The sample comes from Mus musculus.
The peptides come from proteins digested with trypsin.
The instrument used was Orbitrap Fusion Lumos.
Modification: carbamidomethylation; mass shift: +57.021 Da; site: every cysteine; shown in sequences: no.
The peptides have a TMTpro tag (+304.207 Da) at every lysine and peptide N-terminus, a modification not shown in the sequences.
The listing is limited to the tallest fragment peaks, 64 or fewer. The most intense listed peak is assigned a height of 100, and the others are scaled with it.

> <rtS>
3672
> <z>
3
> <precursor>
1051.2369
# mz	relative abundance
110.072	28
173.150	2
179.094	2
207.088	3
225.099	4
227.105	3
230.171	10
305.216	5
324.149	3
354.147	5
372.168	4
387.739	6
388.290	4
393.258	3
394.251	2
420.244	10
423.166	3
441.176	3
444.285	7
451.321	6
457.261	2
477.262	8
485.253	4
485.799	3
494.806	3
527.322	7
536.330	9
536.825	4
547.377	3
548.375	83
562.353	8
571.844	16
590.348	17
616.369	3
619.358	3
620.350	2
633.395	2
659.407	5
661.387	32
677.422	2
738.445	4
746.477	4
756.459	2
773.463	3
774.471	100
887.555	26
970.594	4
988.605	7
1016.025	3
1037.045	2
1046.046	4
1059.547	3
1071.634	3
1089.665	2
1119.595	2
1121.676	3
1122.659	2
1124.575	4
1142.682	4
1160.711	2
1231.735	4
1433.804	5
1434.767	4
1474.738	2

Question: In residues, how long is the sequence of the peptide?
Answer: 24 residues in total.

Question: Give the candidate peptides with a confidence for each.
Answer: DGIAIITTAASDMLSEHSFIPEPK
Probability: 0.99
Other contenders: none close

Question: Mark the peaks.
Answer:
110.072 imm(H)
207.088 HS-H2O internal
225.099 HS internal
227.105 PE internal
305.216 whole tag
372.168 HSF internal
387.739 y4++
420.244 b1
441.176 SEHS internal
444.285 y5++
451.321 y1
477.262 b2
485.253 HSFI internal
548.375 y2
562.353 a3
590.348 b3
633.395 a4
659.407 y3-H2O
661.387 b4
677.422 y3
746.477 a5
756.459 b5-H2O
774.471 b5
887.555 b6
970.594 b7-H2O
988.605 b7
1016.025 b17++
1059.547 b18++
1071.634 b8-H2O
1089.665 b8
1124.575 y18-NH3++
1142.682 b9-H2O
1231.735 b10
1433.804 b12

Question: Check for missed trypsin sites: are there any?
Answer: None present.

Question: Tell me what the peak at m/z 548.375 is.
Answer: The peak at m/z 548.375 is assigned to y2, which represents the last 2 residues (PK), charge 1+.